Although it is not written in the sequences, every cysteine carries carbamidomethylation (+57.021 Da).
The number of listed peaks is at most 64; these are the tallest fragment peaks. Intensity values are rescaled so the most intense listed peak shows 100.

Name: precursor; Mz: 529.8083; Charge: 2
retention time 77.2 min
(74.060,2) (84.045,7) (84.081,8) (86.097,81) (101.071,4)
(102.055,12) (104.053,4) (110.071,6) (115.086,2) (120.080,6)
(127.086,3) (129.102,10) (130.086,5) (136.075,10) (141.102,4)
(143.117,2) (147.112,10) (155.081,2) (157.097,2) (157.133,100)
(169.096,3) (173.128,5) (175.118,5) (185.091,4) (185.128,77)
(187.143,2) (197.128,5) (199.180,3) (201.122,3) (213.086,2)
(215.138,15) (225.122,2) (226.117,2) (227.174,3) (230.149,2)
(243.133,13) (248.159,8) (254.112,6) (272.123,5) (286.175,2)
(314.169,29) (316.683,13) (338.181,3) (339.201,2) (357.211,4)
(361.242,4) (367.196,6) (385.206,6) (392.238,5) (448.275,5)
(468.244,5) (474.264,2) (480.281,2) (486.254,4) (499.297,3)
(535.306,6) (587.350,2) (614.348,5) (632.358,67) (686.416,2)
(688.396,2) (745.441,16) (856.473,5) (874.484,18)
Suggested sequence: ALELPSSLTK
Confidence in the match: 0.99
Modifications: none; Precursor mass error: +0.1 ppm; Intensity explained: 85%; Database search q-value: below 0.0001; Order not fixed by the main ion series: A1-L2
Fragment ions:
  157.133 a2
  86.097 immonium L/I
  185.128 b2
  632.358 y6
  314.169 b3
  874.484 y8
  745.441 y7
  215.138 int. LT
  316.683 y6^2
  243.133 int. LE
  102.055 immonium E
  129.102 y1-18
  147.112 y1
  248.159 y2
  84.081 immonium K-17
  84.045 immonium E-18
  385.206 int. LPSS
  254.112 int. PSS-18
  535.306 y5
  272.123 int. PSS
  173.128 int. SL-28
  197.128 int. LT-18
  130.086 y1-17
  448.275 y4
  856.473 y8-18
  614.348 y6-18
  185.091 int. PS
  486.254 int. PSSLT
  361.242 y3
  201.122 int. SL
  286.175 a3
  74.060 immonium T
  187.143 int. LT-28
  157.097 int. PS-28
  230.149 y2-18
  225.122 int. LE-18

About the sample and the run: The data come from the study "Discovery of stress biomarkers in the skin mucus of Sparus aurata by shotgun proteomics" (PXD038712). Sample source (organism): Sparus aurata. The sample: material: skin mucus; treatment: hypoxia. The proteins had been digested by trypsin. Measurements were performed with Q Exactive as the instrument.